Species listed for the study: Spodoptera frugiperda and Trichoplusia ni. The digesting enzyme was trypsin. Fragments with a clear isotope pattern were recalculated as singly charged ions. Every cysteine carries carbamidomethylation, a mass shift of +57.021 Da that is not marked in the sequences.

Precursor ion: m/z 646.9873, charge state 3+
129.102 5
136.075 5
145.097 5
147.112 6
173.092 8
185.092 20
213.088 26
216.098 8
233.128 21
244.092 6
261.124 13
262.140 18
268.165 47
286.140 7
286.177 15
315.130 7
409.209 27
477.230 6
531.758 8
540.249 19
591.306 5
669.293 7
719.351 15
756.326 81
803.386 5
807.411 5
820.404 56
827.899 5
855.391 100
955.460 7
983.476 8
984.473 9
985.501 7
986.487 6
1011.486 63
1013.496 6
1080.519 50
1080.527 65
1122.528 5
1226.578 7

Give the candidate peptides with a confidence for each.
ATIIGDAASQGVVSEMFDK (0.99)

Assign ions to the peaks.
m/z 855.391: y7
m/z 756.326: y6
m/z 1011.486: y9
m/z 268.165: b3-H2O
m/z 409.209: y3
m/z 540.249: y4
m/z 262.140: y2
m/z 286.177: b3
m/z 173.092: b2
m/z 216.098: SQ internal
m/z 315.130: GDAA internal
m/z 669.293: y5
m/z 1226.578: y11
m/z 286.140: IGD internal
m/z 985.501: b11
m/z 147.112: y1
m/z 244.092: GDA internal
m/z 129.102: y1-H2O
m/z 145.097: a2